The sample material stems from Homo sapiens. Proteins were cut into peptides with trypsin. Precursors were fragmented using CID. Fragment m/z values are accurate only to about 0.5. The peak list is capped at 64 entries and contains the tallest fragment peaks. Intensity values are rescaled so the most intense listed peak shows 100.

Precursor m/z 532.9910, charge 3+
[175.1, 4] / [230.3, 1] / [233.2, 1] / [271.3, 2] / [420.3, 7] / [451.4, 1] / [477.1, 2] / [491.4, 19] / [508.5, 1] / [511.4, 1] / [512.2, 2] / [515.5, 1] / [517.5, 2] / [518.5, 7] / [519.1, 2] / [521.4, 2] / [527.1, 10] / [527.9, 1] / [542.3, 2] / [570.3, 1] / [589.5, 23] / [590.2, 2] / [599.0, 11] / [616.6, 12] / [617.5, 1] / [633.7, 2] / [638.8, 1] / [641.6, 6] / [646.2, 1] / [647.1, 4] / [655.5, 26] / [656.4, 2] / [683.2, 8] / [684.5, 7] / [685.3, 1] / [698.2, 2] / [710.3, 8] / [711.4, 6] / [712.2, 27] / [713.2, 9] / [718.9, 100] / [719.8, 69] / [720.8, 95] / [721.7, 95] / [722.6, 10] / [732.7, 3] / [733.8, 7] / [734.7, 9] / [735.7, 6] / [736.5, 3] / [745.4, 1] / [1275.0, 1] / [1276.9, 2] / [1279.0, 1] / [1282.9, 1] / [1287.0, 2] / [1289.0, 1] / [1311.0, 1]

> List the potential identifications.
(+304.21)-DK(+304.21)ETGGILR (confidence 0.99)

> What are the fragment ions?
175.1 y1; 420.3 b1; 491.4 b3^2; 527.1 parent-18^3; 589.5 y8^2; 599.0 b6^2; 616.6 y6; 617.5 y6 13C; 655.5 b7^2; 712.2 b8^2; 745.4 y7